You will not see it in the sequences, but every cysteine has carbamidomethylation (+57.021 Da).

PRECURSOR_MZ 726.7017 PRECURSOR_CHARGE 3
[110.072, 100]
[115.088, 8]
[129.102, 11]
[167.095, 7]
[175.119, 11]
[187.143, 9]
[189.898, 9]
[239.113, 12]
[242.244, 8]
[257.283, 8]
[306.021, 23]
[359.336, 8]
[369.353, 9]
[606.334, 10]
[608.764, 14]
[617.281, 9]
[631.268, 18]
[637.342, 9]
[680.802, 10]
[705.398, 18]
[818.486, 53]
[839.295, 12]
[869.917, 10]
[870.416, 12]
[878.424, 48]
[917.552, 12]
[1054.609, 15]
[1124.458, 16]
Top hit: LATHPSCNNEHVIVFNGIR
Estimated confidence: highly likely, 90%
Competing matches: none in contention
Modifications: only the fixed ones
Formula: C94H148N30O28S
Mass error: +1.5 ppm
Explained intensity: 71%
Taxon: Homo sapiens
Measured neutral mass: 2177.083 Da
Stretches of unproven order: L1-H4, P5-E10, F15-I18
Annotated peaks: {"110.072": "Imm-H", "175.119": "y1", "239.113": "internal TH", "606.334": "y5", "631.268": "b11^2", "680.802": "b12^2", "705.398": "y6", "818.486": "y7", "869.917": "y15-17^2", "870.416": "y15-17^2 13C", "878.424": "y15^2", "917.552": "y8", "1054.609": "y9", "1124.458": "b10"}

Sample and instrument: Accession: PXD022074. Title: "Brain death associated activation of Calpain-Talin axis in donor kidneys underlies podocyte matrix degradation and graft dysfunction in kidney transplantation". The sample was sourced from Homo sapiens. Sample conditions: run type: fraction series; material: kidney cortex biopsy, pooled; fraction: gel slice 03. Enzyme used for proteolysis: trypsin. Which instrument? Q Exactive HF.